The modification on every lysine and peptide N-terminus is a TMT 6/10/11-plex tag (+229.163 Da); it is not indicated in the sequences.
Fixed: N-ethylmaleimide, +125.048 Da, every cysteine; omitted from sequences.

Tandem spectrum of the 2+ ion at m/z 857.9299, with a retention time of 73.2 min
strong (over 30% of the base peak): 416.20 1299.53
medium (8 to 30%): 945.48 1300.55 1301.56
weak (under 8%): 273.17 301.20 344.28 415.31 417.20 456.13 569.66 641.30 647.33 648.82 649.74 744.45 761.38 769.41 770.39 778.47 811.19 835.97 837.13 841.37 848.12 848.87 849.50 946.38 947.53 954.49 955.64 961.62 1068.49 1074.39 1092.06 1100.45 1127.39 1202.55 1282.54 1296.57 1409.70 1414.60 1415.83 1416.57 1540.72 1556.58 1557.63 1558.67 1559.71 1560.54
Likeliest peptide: ADPQEAINCLMR (confidence 99%)
Mods: only the fixed ones
Elemental formula: C69[13C]4H120N19[15N]O23S2
Calculated mass: 1713.8381 Da
Precursor error: +4.2 ppm
Explained intensity: 76%
Bond coverage: 10 of 11
Protein match: Alpha-soluble NSF attachment protein (Napa, Q9DB05)
Peak labels: 301.20 b1, 416.20 b2, 417.20 b2 13C, 647.33 y4, 770.39 b5, 841.37 b6, 945.48 y7, 946.38 y7 13C, 954.49 b7, 955.64 b7 13C, 1068.49 b8, 1074.39 y8, 1282.54 y10-NH3, 1296.57 b9, 1299.53 y10, 1300.55 y10 13C, 1409.70 b10, 1414.60 y11, 1540.72 b11

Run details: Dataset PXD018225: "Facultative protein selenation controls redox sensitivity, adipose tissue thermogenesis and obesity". The sample is from Mus musculus. The digesting enzyme was trypsin. Instrument: LTQ Orbitrap Velos, CID. Low-resolution MS/MS; allow 0.5 m/z on fragment masses.